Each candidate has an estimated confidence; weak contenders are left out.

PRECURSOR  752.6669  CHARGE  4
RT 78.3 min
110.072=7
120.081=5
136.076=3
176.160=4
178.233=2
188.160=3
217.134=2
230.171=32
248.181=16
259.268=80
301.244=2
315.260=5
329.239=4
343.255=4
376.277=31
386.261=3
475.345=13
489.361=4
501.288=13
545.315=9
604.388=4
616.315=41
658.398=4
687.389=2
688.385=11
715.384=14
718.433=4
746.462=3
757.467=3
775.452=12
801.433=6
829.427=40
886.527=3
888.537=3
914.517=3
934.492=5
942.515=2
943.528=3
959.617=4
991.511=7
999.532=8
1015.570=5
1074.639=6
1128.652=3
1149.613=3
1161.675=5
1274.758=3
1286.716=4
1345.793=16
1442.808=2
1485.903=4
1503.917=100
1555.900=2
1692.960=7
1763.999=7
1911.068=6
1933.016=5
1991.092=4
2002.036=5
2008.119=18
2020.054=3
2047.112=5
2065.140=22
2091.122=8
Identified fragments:
m/z 616.315: b4
m/z 829.427: b6
m/z 230.171: tag ion
m/z 376.277: y1
m/z 2065.140: y17
m/z 2008.119: y16
m/z 715.384: b5
m/z 475.345: y2
m/z 501.288: b3
m/z 775.452: y5
m/z 999.532: b8
m/z 1692.960: y13
m/z 1763.999: y14
m/z 110.072: imm. H
m/z 801.433: a6
m/z 1911.068: y15
m/z 1074.639: y8
m/z 1933.016: b16
m/z 2002.036: b17-H2O
m/z 120.081: imm. F
m/z 329.239: b1
m/z 604.388: y3
m/z 1991.092: y16-NH3
m/z 718.433: y4
m/z 1286.716: y10
m/z 386.261: b2
m/z 888.537: y6
m/z 914.517: a7
m/z 2020.054: b17
m/z 301.244: a1
m/z 1442.808: y11
m/z 942.515: b7
m/z 687.389: a5
m/z 1555.900: y12
Suggested sequence: (tmt)-VGN(deam)DVNIGPFAHIRPDSVIGNEVK(tmt) with an M+1 precursor
Match confidence: probable
Lower-ranked matches: nothing close
Molecular formula: C128[13C]8H218N34[15N]2O40; Theoretical neutral mass: 3005.6340 Da; Organism: Bacillus subtilis; Precursor neutral mass: 3006.638 Da (M+1 peak)

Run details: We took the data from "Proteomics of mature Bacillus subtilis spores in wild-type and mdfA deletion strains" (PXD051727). Material from Bacillus subtilis PY79 was analysed. Recorded for this sample: strain: PY79; material: mature spores; extract: high pH reversed-phase peptide fraction; fraction: 5. The sample was digested using trypsin. Run on Orbitrap Fusion.